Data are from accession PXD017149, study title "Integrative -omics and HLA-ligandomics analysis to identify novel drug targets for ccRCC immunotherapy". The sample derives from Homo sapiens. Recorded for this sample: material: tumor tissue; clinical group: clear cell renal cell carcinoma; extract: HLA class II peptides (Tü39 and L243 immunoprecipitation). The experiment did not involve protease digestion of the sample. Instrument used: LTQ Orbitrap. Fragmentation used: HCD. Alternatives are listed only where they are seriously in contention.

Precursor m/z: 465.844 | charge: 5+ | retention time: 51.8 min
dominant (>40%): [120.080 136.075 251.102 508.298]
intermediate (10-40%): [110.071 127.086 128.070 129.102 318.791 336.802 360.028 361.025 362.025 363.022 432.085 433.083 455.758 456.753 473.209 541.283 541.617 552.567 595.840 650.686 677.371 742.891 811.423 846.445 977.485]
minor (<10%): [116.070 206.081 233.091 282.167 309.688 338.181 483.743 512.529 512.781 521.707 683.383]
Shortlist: {"DYPKSLHMYANRLLDHRVP": "90%"}
Mods: none
Molecular formula: C104H161N31O28S
Calculated mass: 2324.1848 Da
Matched intensity: 45%
Bond coverage: 7 of 18
Measured neutral mass: 2324.184 Da
Interpreted peaks: 116.07 y1+ +P | 508.30 y4+ +HRV | 595.84 y10++ | 677.37 y11++ +Y | 742.89 y12++ +M | 811.42 y13++ +H | 541.28 y13+++ | 650.69 y16+++ +KSL | 251.10 a2+ | 338.18 internal-SLH | 110.07 immonium H | 136.08 immonium Y | 541.62 y13+++ isotope